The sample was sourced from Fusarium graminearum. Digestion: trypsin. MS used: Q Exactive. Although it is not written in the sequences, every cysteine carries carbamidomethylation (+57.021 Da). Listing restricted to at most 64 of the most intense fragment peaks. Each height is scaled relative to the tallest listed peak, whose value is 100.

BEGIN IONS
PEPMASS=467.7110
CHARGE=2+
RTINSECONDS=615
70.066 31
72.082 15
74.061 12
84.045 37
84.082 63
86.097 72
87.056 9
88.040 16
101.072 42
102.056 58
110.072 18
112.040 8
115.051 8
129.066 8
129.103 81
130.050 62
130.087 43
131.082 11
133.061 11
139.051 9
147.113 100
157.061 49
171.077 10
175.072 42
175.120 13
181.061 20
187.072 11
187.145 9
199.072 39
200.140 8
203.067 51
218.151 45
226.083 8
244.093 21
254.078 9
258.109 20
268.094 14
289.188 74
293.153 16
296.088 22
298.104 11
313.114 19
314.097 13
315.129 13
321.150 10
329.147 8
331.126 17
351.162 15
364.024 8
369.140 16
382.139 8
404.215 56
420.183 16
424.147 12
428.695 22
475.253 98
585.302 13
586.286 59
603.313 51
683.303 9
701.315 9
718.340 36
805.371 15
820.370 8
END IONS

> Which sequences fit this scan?
(ac)-SSDQADAAK [almost certain]

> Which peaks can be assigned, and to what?
147.113 is y1, 475.253 is y5, 129.103 is y1-H2O, 289.188 is y3, 84.082 is imm(K-NH3), 130.050 is b1, 586.286 is y6-NH3, 102.056 is a1, 404.215 is y4, 203.067 is internal-SD, 603.313 is y6, 218.151 is y2, 130.087 is y1-NH3, 175.072 is internal-SD-CO, 101.072 is imm(Q), 199.072 is b2-H2O, 84.045 is imm(Q-NH3), 718.340 is y7, 244.093 is internal-DQ, 258.109 is internal-ADA, 313.114 is internal-SDQ-H2O, 331.126 is internal-SDQ, 88.040 is imm(D), 293.153 is y6-H2O^2, 351.162 is y7-NH3^2, 805.371 is y8, 585.302 is y6-H2O, 315.129 is internal-DQA, 314.097 is b3-H2O, 187.072 is internal-AD, 701.315 is y7-NH3, 200.140 is y2-H2O, 329.147 is internal-ADAA

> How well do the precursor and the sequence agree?
The theoretical value, m/z 467.7093, yields a relative error of +3.7 ppm.

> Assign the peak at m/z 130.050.
m/z 130.050 represents b1, namely the first residue (S), charge 1+.

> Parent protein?
Probable threonine--tRNA ligase, cytoplasmic (MDCFG202_LOCUS579495, A0A9N8RQN0, Gibberella zeae), residues 24 to 32 (other genes whose proteins hold it: 1).